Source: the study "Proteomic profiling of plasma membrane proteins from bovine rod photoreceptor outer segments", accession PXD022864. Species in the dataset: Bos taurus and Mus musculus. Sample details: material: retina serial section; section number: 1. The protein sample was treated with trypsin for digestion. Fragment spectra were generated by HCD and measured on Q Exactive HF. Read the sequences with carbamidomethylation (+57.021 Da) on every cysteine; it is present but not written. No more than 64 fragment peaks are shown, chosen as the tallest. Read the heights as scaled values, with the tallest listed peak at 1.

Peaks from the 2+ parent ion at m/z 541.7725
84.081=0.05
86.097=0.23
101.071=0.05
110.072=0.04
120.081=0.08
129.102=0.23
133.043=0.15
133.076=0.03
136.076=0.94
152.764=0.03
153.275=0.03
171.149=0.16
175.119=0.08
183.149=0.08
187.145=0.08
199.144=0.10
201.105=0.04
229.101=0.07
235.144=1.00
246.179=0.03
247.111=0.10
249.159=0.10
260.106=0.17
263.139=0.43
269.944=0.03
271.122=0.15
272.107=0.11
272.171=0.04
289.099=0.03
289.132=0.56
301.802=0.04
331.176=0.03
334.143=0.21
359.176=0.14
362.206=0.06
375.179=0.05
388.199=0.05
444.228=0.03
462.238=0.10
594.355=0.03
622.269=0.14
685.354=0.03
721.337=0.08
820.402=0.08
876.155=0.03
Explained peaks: imm(K-NH3) = 84.081; imm(C(cam)) = 133.043; imm(Y) = 136.076; internal VV-CO = 171.149; internal VV = 199.144; internal PM-CO = 201.105; internal PM = 229.101; a2+ = 235.144; internal VC = 260.106; b2+ = 263.139; internal CK = 289.132; y3+ = 334.143; internal VVC = 359.176; b3+ = 362.206; internal VCK = 388.199; y4-H2O+ = 444.228; y4+ = 462.238; y5+ = 622.269; y6+ = 721.337; y7+ = 820.402
Interpretation: YVVVCKPMS
Reliability: firm
Modifications: only the fixed ones | Theoretical neutral mass: 1081.5300 Da | Precursor error: +0.4 ppm | Share of listed intensity explained: 72% | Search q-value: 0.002 | Neutral mass: 1081.530 Da | Specificity: one end was not made by the enzyme